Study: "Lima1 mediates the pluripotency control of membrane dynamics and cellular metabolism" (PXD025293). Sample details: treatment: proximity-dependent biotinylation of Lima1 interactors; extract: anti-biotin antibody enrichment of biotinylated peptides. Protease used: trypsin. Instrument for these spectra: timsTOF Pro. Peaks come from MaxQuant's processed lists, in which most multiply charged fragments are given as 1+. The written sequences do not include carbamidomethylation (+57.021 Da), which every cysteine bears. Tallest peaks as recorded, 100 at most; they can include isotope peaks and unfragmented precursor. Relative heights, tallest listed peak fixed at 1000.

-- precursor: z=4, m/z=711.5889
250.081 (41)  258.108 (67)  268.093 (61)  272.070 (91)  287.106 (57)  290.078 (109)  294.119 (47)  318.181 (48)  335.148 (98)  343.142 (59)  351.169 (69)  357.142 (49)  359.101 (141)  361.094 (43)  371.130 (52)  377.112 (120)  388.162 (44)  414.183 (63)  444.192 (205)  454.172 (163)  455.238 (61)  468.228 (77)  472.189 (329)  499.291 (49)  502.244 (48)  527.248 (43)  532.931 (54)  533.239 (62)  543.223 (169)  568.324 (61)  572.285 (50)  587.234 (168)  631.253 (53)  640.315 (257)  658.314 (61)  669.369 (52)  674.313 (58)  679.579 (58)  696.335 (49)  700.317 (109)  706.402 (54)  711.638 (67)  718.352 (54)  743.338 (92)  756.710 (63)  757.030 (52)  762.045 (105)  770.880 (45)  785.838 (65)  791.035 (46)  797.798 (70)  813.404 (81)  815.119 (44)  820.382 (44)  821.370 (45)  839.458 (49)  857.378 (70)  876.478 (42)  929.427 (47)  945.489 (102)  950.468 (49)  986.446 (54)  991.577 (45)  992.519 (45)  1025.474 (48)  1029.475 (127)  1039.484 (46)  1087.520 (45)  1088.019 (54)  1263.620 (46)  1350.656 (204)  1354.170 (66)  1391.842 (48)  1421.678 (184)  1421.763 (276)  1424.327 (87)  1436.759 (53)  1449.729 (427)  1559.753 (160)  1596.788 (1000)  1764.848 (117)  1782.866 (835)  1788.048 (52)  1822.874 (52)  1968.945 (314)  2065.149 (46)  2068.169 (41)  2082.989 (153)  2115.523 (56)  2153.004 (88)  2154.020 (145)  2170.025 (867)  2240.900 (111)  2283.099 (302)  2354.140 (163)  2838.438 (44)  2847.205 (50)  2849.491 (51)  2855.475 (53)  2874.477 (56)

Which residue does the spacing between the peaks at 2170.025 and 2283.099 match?
For a gap of 113.074, the match is leucine or isoleucine (L/I), with residue mass 113.084.

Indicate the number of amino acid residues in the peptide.
23 residues in total.

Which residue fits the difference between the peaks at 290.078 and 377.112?
The spacing of 87.034 matches serine (S), whose residue mass is 87.032.

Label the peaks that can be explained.
272.070 b2-H2O, 290.078 b2, 294.119 y4++, 318.181 int. FVA, 335.148 y2, 359.101 b3-H2O, 377.112 b3, 388.162 int. SNW, 455.238 int. FVAH, 472.189 b4-H2O, 532.931 y13+++, 543.223 b5-H2O, 587.234 y4, 640.315 y10++, 674.313 b6, 700.317 y5, 743.338 b7-H2O, 813.404 y6, 857.378 b8-H2O, 1029.475 y8, 1350.656 y11, 1449.729 y12, 1596.788 y13, 1764.848 y14-H2O, 1782.866 y14, 1968.945 y15, 2082.989 y16, 2153.004 y17-NH3, 2154.020 y17-NH3 M+1, 2170.025 y17, 2283.099 y18, 2354.140 y19

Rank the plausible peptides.
ECSIALSNWWFVAHLTDLLDHCR [confident]